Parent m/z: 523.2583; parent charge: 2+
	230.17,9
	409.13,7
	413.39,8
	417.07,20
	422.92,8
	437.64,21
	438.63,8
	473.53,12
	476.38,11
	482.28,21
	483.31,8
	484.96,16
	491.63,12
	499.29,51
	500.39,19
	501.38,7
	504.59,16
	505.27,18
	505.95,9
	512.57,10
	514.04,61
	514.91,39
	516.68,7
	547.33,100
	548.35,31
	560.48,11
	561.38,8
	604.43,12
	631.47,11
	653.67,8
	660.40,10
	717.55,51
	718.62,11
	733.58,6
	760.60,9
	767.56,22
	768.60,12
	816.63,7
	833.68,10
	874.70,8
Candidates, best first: {"DNVGLPGM(+15.99)AR": 0.99}
Elemental formula: C42H72N14O15S; Calculated monoisotopic mass: 1044.5022 Da; Error: -0.2 ppm; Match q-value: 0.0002; Precursor neutral mass: 1044.502 Da; Order not fixed by the main ion series: D1-N2, P6-R10
Peak identities: b2 at 230.17 | y8^2 at 409.13 | b5-NH3 at 482.28 | b5-NH3 isotope at 483.31 | b5 at 499.29 | b5 isotope at 500.39 | parent-H2O^2 at 514.04 | y5 at 547.33 | y5 isotope at 548.35 | y6 at 660.40 | y7 at 717.55 | y7 isotope at 718.62 | y8 at 816.63

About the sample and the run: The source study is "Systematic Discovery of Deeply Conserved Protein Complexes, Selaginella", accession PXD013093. Biological source: Selaginella moellendorffii. Sample details: run type: fraction series; material: green tissue; extract: native protein extract, size exclusion chromatography; fraction: SEC fraction 03. Enzyme used for proteolysis: trypsin. Note that the instrument was Orbitrap Fusion Lumos. Expect fragment mass errors of up to 0.5 m/z.